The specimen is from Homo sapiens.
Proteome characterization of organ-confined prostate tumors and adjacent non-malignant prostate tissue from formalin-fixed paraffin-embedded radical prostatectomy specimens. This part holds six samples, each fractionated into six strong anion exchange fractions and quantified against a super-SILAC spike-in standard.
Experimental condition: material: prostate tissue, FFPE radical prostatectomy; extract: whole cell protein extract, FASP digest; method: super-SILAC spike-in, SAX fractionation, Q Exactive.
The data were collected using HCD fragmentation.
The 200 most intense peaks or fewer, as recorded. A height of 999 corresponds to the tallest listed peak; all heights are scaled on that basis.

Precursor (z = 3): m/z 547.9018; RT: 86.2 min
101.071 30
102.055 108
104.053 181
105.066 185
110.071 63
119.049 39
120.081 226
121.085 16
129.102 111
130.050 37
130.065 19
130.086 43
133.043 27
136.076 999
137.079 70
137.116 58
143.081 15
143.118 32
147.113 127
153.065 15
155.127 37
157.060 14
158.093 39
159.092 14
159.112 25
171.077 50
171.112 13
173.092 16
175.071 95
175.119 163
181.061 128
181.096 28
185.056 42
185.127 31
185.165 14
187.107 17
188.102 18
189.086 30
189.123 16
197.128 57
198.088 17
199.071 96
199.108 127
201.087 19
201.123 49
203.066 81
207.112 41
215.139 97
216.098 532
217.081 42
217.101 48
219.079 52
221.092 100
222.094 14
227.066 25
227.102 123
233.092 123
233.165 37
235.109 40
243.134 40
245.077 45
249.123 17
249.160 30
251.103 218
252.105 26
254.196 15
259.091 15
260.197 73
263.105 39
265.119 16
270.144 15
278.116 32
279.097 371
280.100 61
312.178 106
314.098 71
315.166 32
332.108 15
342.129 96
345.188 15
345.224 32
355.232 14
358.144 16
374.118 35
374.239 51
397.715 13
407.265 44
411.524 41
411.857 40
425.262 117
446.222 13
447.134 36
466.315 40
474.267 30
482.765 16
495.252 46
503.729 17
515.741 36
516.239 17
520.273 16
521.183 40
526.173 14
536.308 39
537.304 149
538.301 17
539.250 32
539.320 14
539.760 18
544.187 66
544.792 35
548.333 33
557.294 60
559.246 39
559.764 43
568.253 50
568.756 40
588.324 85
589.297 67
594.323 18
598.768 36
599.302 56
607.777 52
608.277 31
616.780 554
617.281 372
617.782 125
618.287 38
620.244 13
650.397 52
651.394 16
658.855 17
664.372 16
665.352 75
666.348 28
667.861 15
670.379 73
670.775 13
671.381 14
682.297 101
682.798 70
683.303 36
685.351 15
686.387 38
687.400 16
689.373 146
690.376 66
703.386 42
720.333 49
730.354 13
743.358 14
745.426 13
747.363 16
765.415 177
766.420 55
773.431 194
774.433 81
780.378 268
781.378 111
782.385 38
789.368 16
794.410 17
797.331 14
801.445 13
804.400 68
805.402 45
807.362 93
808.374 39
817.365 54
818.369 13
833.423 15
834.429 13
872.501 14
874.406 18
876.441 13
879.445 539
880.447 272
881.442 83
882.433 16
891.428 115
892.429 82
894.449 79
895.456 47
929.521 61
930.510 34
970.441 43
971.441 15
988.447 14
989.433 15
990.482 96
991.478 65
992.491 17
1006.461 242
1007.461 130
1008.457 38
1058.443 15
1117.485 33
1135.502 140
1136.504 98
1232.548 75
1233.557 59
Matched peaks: 175.12 (y1) | 312.18 (y2) | 425.26 (y3) | 588.32 (y4) | 689.37 (y5) | 345.19 (y5++) | 804.40 (y6) | 891.43 (y7) | 446.22 (y7++) | 1006.46 (y8) | 503.73 (y8++) | 1135.50 (y9) | 568.25 (y9++) | 1232.55 (y10) | 616.78 (y10++) | 411.52 (y10+++) | 682.30 (y11++) | 279.10 (b2) | 158.09 (y1-NH3) | 874.41 (y7-NH3) | 988.45 (y8-H2O) | 989.43 (y8-NH3) | 1117.49 (y9-H2O) | 559.25 (y9-H2O++) | 607.78 (y10-H2O++) | 251.10 (a2) | 314.10 (EDS-H2O internal) | 332.11 (EDS internal) | 342.13 (PED internal) | 358.14 (MPE internal) | 447.13 (EDSD internal) | 544.19 (PEDSD internal) | 102.06 (immonium E) | 104.05 (immonium M) | 110.07 (immonium H) | 136.08 (immonium Y) | 137.08 (immonium Y 13C) | 252.11 (a2 13C) | 280.10 (b2 13C) | 411.86 (y10+++ 13C) | 568.76 (y9++ 13C) | 608.28 (y10-H2O++ 13C) | 617.28 (y10++ 13C) | 617.78 (y10++ 13C2) | 618.29 (y10++ 13C3) | 682.80 (y11++ 13C) | 683.30 (y11++ 13C2) | 690.38 (y5 13C) | 805.40 (y6 13C) | 892.43 (y7 13C) | 1007.46 (y8 13C) | 1008.46 (y8 13C2) | 1136.50 (y9 13C) | 1233.56 (y10 13C)
Best match: YDMPEDSDTYLHR - 99%
Mods: none | Chemical formula: C70H100N18O26S | Monoisotopic mass: 1640.6777 Da | Mass error: +3.6 ppm | Share of listed intensity explained: 43% | Observed mass: 1640.684 Da | Order not fixed by the main ion series: Y1-D2